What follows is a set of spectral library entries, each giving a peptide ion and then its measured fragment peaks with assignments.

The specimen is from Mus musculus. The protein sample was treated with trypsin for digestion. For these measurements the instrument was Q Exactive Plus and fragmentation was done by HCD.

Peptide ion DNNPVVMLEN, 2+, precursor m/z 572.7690
	84.045   17 = imm(E-H2O)
	84.081   13
	86.097   100 = imm(L/I)
	87.056   19 = imm(N)
	88.040   8 = a1
	101.071   5
	102.055   18 = imm(E)
	104.053   7 = imm(M)
	110.071   19
	120.081   28
	129.102   12
	130.086   9
	133.060   61 = y1
	136.075   14
	143.117   15
	147.112   11
	155.081   8
	157.133   10
	159.091   12
	169.133   12
	171.112   4
	173.128   7
	175.119   16
	183.149   6
	197.128   13
	199.180   7
	201.123   7
	211.143   6
	215.138   12
	217.136   14
	218.150   10
	226.082   8
	227.065   21
	227.174   7
	228.133   6
	230.077   17 = b2
	231.116   6
	243.133   16
	244.092   34 = y2-H2O
	245.131   11
	262.102   10 = y2
	296.196   13 = internal-PVV
	311.171   5 = internal-NPV
	327.091   4 = b3-NH3
	329.182   6
	344.119   12 = b3
	347.191   5
	374.174   6 = internal-MLE
	424.144   5 = b4-NH3
	427.238   5 = internal-PVVM
	441.170   8 = b4
	492.291   5
	517.312   6
	523.213   10 = b5-NH3
	540.243   6 = b5
	622.279   9 = b6-NH3
	636.249   6
	639.306   6 = b6
	668.337   7
	692.375   6
	753.318   5 = b7-NH3
	770.343   5 = b7
	774.370   8
	783.393   6
Assignment confidence: confident, 99%

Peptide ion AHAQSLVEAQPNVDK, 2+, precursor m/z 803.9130
	117.066   5
	128.071   3
	147.113   3 = y1
	166.062   3
	175.119   5
	181.108   5 = a2
	192.076   7
	198.123   5
	209.103   32 = b2
	212.102   5
	216.134   29
	226.119   3
	244.128   11 = y2-H2O
	262.139   4 = y2
	280.140   14 = b3
	282.073   6
	304.162   3
	311.172   3 = internal-PNV
	327.166   4
	345.176   5
	359.156   4
	371.230   4
	373.187   22
	408.199   4 = b4
	414.270   30
	426.198   6 = internal-EAQP
	456.208   3
	486.271   16
	495.230   3 = b5
	545.199   10
	547.247   3
	572.302   28 = y5
	590.302   3 = b6-H2O
	608.315   4 = b6
	614.364   4
	632.375   100
	634.278   8
	650.386   14
	658.283   3
	661.296   4
	683.334   3 = y6-NH3
	707.384   5 = b7
	712.343   4
	747.366   7
	768.390   3 = y14^2
	771.398   4 = y7
	786.385   4
	836.420   3 = b8
	876.400   6
	900.443   7 = y8
	907.469   5 = b9
	947.430   3
	999.511   5 = y9
	1004.462   21
	1035.524   5 = b10
	1112.584   3 = y10
	1115.503   4
	1132.525   10
	1199.636   5 = y11
	1261.570   6
	1327.673   4 = y12
	1345.590   3
	1362.612   19
	1398.724   9 = y13
Assignment confidence: confident, 99%